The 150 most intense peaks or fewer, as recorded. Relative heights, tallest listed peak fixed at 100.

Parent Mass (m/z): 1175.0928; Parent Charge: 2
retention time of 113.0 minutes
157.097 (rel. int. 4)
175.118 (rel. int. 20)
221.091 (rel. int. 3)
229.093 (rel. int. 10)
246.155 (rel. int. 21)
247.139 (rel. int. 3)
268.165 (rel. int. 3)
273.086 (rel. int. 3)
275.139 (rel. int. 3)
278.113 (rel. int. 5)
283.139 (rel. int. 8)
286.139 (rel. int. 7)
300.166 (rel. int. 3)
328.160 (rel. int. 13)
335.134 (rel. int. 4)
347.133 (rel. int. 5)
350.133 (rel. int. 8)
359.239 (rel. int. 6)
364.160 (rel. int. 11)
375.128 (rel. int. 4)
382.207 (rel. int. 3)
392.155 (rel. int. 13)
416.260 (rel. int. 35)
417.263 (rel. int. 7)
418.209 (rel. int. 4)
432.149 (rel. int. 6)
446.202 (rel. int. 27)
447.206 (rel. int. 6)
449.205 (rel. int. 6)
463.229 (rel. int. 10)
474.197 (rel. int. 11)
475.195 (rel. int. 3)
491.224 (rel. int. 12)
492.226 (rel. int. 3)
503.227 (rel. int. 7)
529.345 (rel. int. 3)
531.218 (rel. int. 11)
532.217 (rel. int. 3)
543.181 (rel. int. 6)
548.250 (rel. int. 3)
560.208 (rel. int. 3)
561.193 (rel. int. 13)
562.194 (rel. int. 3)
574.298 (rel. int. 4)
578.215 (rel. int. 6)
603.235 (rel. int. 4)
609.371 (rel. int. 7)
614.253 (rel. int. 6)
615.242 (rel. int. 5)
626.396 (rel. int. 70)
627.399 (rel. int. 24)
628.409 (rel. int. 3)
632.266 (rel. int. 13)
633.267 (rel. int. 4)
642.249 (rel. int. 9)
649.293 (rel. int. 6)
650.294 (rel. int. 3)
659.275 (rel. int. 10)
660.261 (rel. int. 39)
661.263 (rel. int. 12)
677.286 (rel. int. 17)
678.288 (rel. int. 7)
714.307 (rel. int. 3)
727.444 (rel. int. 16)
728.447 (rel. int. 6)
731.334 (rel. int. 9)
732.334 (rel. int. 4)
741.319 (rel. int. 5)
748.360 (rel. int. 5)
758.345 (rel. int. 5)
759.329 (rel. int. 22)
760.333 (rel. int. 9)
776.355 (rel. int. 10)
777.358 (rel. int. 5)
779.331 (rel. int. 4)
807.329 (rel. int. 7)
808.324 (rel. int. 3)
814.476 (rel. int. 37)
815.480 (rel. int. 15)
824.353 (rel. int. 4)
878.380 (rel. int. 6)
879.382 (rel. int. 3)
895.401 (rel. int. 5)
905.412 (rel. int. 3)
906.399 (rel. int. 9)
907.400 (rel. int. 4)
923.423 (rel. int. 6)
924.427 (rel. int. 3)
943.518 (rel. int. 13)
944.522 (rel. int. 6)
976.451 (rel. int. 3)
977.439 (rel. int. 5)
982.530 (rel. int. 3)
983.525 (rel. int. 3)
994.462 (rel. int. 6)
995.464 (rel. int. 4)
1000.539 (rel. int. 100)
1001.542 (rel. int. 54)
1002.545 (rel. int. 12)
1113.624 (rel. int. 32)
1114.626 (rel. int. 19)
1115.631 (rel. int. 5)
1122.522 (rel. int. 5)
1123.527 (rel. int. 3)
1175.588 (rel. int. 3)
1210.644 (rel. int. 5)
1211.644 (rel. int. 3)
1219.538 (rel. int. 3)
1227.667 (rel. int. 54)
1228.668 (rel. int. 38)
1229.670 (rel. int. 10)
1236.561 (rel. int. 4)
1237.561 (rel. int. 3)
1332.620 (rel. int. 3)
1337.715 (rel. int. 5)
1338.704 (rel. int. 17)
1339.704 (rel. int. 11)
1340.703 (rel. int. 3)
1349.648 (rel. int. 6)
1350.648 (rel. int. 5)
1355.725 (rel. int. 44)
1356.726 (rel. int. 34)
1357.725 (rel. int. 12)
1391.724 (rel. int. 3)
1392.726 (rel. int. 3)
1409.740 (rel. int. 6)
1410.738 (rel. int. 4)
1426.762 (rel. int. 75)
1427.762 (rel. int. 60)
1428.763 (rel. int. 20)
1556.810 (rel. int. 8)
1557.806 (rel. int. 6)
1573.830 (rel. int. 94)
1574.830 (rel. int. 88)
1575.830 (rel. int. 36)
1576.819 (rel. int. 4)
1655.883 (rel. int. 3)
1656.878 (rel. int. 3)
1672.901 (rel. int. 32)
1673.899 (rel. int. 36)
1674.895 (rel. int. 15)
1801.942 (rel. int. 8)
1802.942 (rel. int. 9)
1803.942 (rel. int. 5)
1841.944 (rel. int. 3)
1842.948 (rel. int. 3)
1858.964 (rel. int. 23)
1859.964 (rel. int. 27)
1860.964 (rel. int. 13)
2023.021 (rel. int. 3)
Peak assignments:
- 175.118: y1
- 246.155: y2
- 359.239: y3
- 416.260: y4
- 529.345: y5
- 626.396: y6
- 727.444: y7
- 814.476: y8
- 943.518: y9
- 1000.539: y10
- 1113.624: y11
- 1227.667: y12
- 1355.725: y13
- 1426.762: y14
- 1573.830: y15
- 1672.901: y16
- 1801.942: y17
- 1858.964: y18
- 157.097: b2
- 328.160: b4
- 491.224: b5
- 548.250: b6
- 677.286: b7
- 776.355: b8
- 923.423: b9
- 994.462: b10
- 1122.522: b11
- 1236.561: b12
- 1349.648: b13
- 609.371: y6-17
- 982.530: y10-18
- 1210.644: y12-17
- 1337.715: y13-18
- 1338.704: y13-17
- 1409.740: y14-17
- 1556.810: y15-17
- 1655.883: y16-17
- 1841.944: y18-17
- 474.197: b5-17
- 531.218: b6-17
- 659.275: b7-18
- 660.261: b7-17
- 758.345: b8-18
- 759.329: b8-17
- 905.412: b9-18
- 906.399: b9-17
- 976.451: b10-18
- 977.439: b10-17
- 1219.538: b12-17
- 1332.620: b13-17
- 300.166: a4
- 463.229: a5
- 649.293: a7
- 748.360: a8
- 221.091: int YG
- 229.093: int GGN
- 268.165: int PIG
- 278.113: int NY
- 286.139: int GEV
- 335.134: int GNY
- 350.133: int YGE
- 392.155: int GGNY
- 449.205: int YGEV
- 417.263: y4 isotope
- 492.226: b5 isotope
- 532.217: b6-17 isotope
- 627.399: y6 isotope
- 650.294: a7 isotope
- 661.263: b7-17 isotope
- 678.288: b7 isotope
- 728.447: y7 isotope
- 760.333: b8-17 isotope
- 777.358: b8 isotope
- 815.480: y8 isotope
- 907.400: b9-17 isotope
- 924.427: b9 isotope
- 944.522: y9 isotope
- 983.525: y10-18 isotope
- 995.464: b10 isotope
- 1001.542: y10 isotope
- 1002.545: y10 2nd isotope
- 1114.626: y11 isotope
- 1115.631: y11 2nd isotope
- 1123.527: b11 isotope
- 1211.644: y12-17 isotope
- 1228.668: y12 isotope
- 1229.670: y12 2nd isotope
- 1237.561: b12 isotope
- 1339.704: y13-17 isotope
- 1340.703: y13-17 2nd isotope
- 1350.648: b13 isotope
- 1356.726: y13 isotope
- 1357.725: y13 2nd isotope
- 1410.738: y14-17 isotope
- 1427.762: y14 isotope
- 1428.763: y14 2nd isotope
- 1557.806: y15-17 isotope
- 1574.830: y15 isotope
- 1575.830: y15 2nd isotope
- 1656.878: y16-17 isotope
- 1673.899: y16 isotope
- 1674.895: y16 2nd isotope
- 1802.942: y17 isotope
- 1803.942: y17 2nd isotope
- 1842.948: y18-17 isotope
- 1859.964: y18 isotope
- 1860.964: y18 2nd isotope
Possible identities:
  VGGNYGEVFAQNIGESTPIGLAR (near certain, 99%)
Mods: none
Formula: C103H161N29O34
Mass error: -2.1 ppm
Backbone bonds with an ion: 20 of 22
Protein match: Glutamate/glutamine/aspartate/asparagine ABC transporter, periplasmic substrate-binding protein (SPO0519, Q5LW24)
Protein's organism: Ruegeria pomeroyi
Precursor neutral mass: 2348.171 Da
Order taken from the database: V1-G2, G3-N4

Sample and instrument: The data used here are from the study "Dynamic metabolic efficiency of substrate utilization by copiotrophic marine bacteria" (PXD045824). The study covers Alteromonas macleodii and Ruegeria pomeroyi DSS-3. Sample details: strain: DSS-3; material: cells; medium: acetate. Enzymatic digestion was performed using trypsin. Analysis was carried out on Orbitrap Fusion.